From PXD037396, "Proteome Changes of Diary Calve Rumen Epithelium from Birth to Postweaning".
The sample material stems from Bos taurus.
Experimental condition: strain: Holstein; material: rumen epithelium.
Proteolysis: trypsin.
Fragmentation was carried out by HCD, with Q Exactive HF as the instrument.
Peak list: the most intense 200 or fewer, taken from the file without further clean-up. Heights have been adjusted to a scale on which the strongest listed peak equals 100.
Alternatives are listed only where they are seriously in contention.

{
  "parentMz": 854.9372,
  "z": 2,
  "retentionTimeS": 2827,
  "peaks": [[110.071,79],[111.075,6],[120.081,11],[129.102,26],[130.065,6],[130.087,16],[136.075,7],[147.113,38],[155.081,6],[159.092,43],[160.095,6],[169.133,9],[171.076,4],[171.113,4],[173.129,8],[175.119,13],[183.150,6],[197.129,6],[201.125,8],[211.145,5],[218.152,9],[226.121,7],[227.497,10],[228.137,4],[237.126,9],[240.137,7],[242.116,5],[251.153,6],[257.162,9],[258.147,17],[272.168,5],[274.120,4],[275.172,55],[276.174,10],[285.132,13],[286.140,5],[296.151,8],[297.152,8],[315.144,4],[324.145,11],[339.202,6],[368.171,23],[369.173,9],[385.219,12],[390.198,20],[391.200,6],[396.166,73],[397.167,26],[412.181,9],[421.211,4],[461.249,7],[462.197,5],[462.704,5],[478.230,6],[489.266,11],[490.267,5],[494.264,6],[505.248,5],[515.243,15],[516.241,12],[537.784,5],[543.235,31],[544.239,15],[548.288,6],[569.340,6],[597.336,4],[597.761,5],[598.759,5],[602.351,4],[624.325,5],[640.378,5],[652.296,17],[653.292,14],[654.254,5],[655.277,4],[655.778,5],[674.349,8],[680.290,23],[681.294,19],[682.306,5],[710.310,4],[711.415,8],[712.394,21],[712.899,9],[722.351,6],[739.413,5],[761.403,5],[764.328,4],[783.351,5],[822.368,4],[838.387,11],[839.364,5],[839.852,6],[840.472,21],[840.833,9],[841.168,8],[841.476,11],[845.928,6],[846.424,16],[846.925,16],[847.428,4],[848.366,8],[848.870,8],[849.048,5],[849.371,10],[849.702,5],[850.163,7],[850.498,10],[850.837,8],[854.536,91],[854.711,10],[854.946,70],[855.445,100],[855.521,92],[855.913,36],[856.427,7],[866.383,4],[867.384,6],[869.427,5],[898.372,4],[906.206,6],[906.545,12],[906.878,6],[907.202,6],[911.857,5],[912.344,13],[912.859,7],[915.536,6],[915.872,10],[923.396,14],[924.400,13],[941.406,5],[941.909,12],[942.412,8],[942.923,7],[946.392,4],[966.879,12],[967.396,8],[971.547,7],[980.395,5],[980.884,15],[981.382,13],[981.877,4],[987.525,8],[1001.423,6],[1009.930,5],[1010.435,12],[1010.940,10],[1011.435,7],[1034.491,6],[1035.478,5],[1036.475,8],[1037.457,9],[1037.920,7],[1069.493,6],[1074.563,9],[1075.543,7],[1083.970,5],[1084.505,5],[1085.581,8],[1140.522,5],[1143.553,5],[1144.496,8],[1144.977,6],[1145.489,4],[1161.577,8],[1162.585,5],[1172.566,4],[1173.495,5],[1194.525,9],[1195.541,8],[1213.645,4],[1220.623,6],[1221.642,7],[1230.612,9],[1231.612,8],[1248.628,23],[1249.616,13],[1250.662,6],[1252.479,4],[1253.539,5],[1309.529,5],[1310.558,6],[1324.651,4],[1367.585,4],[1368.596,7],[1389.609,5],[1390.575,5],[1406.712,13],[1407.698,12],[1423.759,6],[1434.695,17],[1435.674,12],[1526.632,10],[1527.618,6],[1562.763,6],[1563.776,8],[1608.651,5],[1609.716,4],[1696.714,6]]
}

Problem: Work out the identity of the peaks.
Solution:
y1 147.11
y2 275.17
y3 461.25
y4 548.29
y6 722.35
y7 869.43
y9 1069.49
y10 1140.52
y12 1324.65
b3 385.22
b5 569.34
b6 640.38
b7 711.42
b8 840.47
b9 987.53
b9^2 494.26
b10 1074.56
b10^2 537.78
b11 1161.58
b12 1248.63
b13 1434.70
b14 1562.76
y1-18 129.10
y1-17 130.09
y2-18 257.16
y2-17 258.15
b12-18 1230.61
a12 1220.62
a13 1406.71
prec-18^2 845.93
prec-17^2 846.42
immonium F 120.08
immonium W 159.09
immonium W 13C 160.10
y2 13C 276.17
b8 13C 841.48
prec-17^2 13C 846.93
prec-17^2 13C2 847.43
b11 13C 1162.59
b12-18 13C 1231.61
b14 13C 1563.78

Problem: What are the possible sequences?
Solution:
1. RLDALAAEFSSSWQK - 99%